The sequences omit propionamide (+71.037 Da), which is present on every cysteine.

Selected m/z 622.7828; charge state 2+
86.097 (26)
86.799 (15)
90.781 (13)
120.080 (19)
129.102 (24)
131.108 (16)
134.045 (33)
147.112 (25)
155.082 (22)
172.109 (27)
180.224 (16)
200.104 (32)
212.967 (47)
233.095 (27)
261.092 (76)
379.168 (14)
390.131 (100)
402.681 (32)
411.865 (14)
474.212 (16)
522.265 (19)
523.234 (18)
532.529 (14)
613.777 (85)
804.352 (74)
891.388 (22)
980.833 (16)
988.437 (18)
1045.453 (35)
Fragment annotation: {"147.112": "y(1)+", "804.352": "y(7)+", "402.681": "y(7)++", "891.388": "y(8)+", "988.437": "y(9)+", "1045.453": "y(10)+", "523.234": "y(10)++", "200.104": "b(2)+", "129.102": "y(1)-H2O+", "172.109": "a(2)+", "613.777": "precursor-H2O++", "155.082": "internal GP"}
Best candidate: QAGPSPEDCAAK
Estimated confidence: 0.90
Other candidates: -
Elemental formula: C50H81N15O20S
Calculated monoisotopic mass: 1243.5503 Da
Matched intensity: 46%
Bonds covered: 5 of 11
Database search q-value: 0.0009
Source protein: Protein VAC14 homolog (VAC14, A2VE70)
Protein positions: 349-360
Order taken from the database: Q1-A2, P6-A11

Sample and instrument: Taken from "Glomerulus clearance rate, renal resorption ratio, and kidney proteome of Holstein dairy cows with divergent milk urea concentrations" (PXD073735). The analysed material came from Bos taurus. Sample conditions: strain: German Holstein; material: kidney cortex and medulla; medium: total mixed ration, 15% crude protein. Enzyme: trypsin. Spectra from Q Exactive HF.